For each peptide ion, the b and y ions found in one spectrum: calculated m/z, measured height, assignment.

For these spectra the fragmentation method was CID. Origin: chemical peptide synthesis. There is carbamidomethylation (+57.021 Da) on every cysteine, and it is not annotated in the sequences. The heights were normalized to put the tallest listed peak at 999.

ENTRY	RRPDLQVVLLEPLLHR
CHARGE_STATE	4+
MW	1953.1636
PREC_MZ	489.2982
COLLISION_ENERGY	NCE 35
mass/charge	INTENSITY	annotation
660.39	999	b11 2+
318.20	509	y5 2+
539.33	360	b9 2+
635.40	340	y5
595.87	310	b10 2+
425.26	150	y3
765.46	70	b13 2+
433.25	60	b7 2+
482.79	50	b8 2+
538.35	50	y4
312.18	40	y2
440.60	40	b11 3+
319.69	30	b5 2+
359.89	30	b9 3+
594.02	30	b15 3+
764.44	30	y6
263.15	20	b4 2+
397.58	20	b10 3+
439.27	20	y7 2+
525.29	20	b4
715.45	20	y12 2+
766.43	20	b6
822.00	20	b14 2+
175.12	10	y1
313.21	10	b2
322.19	10	b8 3+
472.95	10	b12 3+

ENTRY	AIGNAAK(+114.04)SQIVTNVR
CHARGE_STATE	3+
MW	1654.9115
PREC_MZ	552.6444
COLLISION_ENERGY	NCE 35
mass/charge	INTENSITY	annotation
736.40	999	y13 2+
588.35	769	y5
489.28	450	y4
534.79	340	b10 2+
701.43	320	y6
615.35	250	y10 2+
458.76	160	y8 2+
584.33	160	b11 2+
579.83	150	y9 2+
498.27	140	b6
650.87	140	y11 2+
388.23	130	y3
707.89	130	y12 2+
478.25	120	b9 2+
427.23	110	b5
740.40	110	b7
741.41	110	b14 2+
185.13	100	b2
634.85	70	b12 2+
294.68	60	y5 2+
356.19	60	b4
955.50	60	b9
415.25	50	y7 2+
691.87	50	b13 2+
175.12	40	y1
242.15	40	b3
274.19	30	y2
351.22	30	y6 2+
414.22	30	b8 2+
827.44	30	b8
370.71	20	b7 2+
829.49	20	y7
916.52	20	y8
245.14	10	y4 2+
792.94	10	y14 2+
1068.58	10	b10

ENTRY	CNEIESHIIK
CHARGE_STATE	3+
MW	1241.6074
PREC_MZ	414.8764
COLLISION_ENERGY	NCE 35
mass/charge	INTENSITY	annotation
404.12	999	b3
299.19	882	y5 2+
363.71	816	y6 2+
373.28	816	y3
435.67	500	b7 2+
484.77	450	y8 2+
541.80	350	y9 2+
597.37	283	y5
492.22	266	b8 2+
726.41	216	y6
517.21	200	b4
147.11	183	y1
420.25	183	y7 2+
275.08	166	b2
548.76	166	b9 2+
255.67	150	y4 2+
130.60	133	y2 2+
260.20	117	y2
646.25	117	b5
187.14	100	y3 2+
510.34	100	y4
839.50	50	y7
870.34	50	b7
983.43	50	b8

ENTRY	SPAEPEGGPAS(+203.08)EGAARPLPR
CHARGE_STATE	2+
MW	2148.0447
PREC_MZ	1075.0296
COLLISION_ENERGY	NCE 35
mass/charge	INTENSITY	annotation
882.91	999	b17 2+
769.90	470	y14 2+
982.99	470	y18 2+
837.51	260	y8
668.29	230	b7
947.47	210	y17 2+
482.22	140	b5
1031.51	70	y19 2+
741.39	40	y13 2+
1538.79	40	y14
1667.83	40	y15
611.27	30	b6
725.31	30	b8
385.26	20	y3
1877.89	20	b18
638.41	10	y5
966.55	10	y9
987.97	10	b19 2+
1424.75	10	y12
1481.77	10	y13

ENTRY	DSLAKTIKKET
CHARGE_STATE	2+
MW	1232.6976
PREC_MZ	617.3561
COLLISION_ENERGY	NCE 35
mass/charge	INTENSITY	annotation
557.83	999	b10 2+
559.84	909	y10 2+
493.31	310	b9 2+
719.43	270	y6
847.52	220	y7
729.41	180	b7
985.60	170	b9
377.20	160	y3
857.51	160	b8
387.19	140	b4
516.33	140	y9 2+
918.56	140	y8
505.30	130	y4
316.15	120	b3
459.78	100	y8 2+
515.28	40	b5
258.14	30	b5 2+
249.11	20	y2
424.27	20	y7 2+
429.26	20	b8 2+
203.07	10	b2
360.22	10	y6 2+